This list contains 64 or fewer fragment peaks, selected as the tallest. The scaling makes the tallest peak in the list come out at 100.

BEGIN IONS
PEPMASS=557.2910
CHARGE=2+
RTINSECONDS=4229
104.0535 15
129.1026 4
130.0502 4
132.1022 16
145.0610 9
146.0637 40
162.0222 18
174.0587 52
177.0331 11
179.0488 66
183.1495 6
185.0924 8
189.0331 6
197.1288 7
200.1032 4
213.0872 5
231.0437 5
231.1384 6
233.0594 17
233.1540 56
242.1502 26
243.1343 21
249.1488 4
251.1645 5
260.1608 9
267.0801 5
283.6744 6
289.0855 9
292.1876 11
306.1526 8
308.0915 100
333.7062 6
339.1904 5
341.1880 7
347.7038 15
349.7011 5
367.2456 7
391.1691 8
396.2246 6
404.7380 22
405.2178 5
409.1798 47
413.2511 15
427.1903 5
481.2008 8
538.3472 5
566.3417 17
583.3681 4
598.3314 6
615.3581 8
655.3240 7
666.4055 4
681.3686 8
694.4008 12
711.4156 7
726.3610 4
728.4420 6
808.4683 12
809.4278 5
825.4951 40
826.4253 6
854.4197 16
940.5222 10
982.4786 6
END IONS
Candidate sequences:
1) [Acetyl]-MDPLRAQQL	0.99
Mods: acetylation on the N-terminus
Chemical formula: C47H80N14O15S
Backbone bonds with an ion: 8 of 8
Taxon: Mus musculus
Residues the ladder does not order: none
Annotated peaks:
| m/z | ion |
|---|---|
| 174.0587 | b1 |
| 146.0637 | a1 |
| 825.4951 | y7 |
| 242.1502 | y2-H2O |
| 404.7380 | y7-NH3++ |
| 243.1343 | y2-NH3 |
| 566.3417 | int(PLRAQ) |
| 854.4197 | b7 |
| 132.1022 | y1 |
| 413.2511 | y7++ |
| 104.0535 | immonium M |
| 694.4008 | int(PLRAQQ) |
| 808.4683 | y7-NH3 |
| 940.5222 | y8 |
| 260.1608 | y2 |
| 289.0855 | b2 |
| 615.3581 | y5 |
| 367.2456 | int(PLR) |
| 655.3240 | b5 |
| 711.4156 | y6-NH3 |
| 598.3314 | y5-NH3 |
| 728.4420 | y6 |
| 826.4253 | a7 |
| 982.4786 | b8 |
| 726.3610 | b6 |

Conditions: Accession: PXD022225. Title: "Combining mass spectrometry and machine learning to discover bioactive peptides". Organism of origin: Mus musculus. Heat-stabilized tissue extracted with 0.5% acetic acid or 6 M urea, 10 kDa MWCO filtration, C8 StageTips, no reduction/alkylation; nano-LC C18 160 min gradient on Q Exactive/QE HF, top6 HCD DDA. The peptides under study were measured in the absence of a protease digestion step. Acquired with HCD fragmentation.